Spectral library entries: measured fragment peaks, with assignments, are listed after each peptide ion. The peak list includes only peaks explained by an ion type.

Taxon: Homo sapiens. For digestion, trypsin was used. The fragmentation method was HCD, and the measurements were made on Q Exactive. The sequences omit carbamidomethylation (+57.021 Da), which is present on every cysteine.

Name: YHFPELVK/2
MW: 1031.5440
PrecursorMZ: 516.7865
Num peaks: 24
72.082 81 V immonium
84.045 16 E-H2O immonium
84.082 20 K-NH3 immonium
86.097 100 L/I immonium
102.056 9 E immonium
110.073 25 H immonium
120.082 26 F immonium
129.104 31 y1-H2O
130.088 17 y1-NH3
136.077 36 Y immonium
147.115 34 y1
227.107 6 internal PE
246.184 6 y2
273.135 10 a2
285.140 6 internal HF
301.134 38 b2
340.193 7 internal PEL
359.269 4 y3
435.253 19 y7++
448.199 13 b3
507.771 4 prec-H2O++
585.370 15 y5
732.434 23 y6
787.391 5 b6
Certainty: 99%

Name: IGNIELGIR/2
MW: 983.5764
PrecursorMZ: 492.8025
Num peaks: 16
84.046 5 E-H2O immonium
86.097 100 L/I immonium
87.056 6 N immonium
102.056 5 E immonium
143.120 4 a2
171.116 8 b2
175.121 13 y1
285.160 8 b3
288.206 5 y2
345.233 4 y3
458.314 6 y4
587.361 17 y5
700.432 5 y6
814.483 5 y7
854.483 3 y8-NH3
871.508 16 y8
Certainty: 99%

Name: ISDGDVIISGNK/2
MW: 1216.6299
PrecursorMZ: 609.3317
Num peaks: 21
84.082 11 K-NH3 immonium
86.097 100 L/I immonium
129.104 33 y1-H2O
130.088 4 y1-NH3
147.115 9 y1
173.130 17 a2
183.116 3 b2-H2O
187.111 4 internal DV-CO
201.126 15 b2
215.105 4 internal DV
288.085 6 internal DGD
298.141 3 b3-H2O
318.180 3 y3
405.215 15 y4
518.300 13 y5
587.275 4 b6
631.382 12 y6
730.453 5 y7
1017.532 15 y10
1086.546 3 y11-H2O
1104.567 24 y11
Certainty: 99%

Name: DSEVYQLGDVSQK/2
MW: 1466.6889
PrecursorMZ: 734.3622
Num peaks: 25
101.072 11 Q immonium
102.056 35 E immonium
129.104 31 y1-H2O
130.087 11 y1-NH3
136.077 29 Y immonium
147.115 29 y1
175.073 12 a2
185.058 23 b2-H2O
201.126 12 internal EV-CO
203.068 23 b2
216.100 12 internal SQ
229.121 15 internal EV
292.133 17 internal YQ
314.102 96 b3-H2O
332.112 100 b3
362.208 40 y3
403.186 13 a4
431.182 38 b4
461.279 27 y4
633.328 73 y6
746.413 57 y7
857.449 29 y8-NH3
874.471 30 y8
1037.538 98 y9
1136.615 19 y10
Certainty: 99%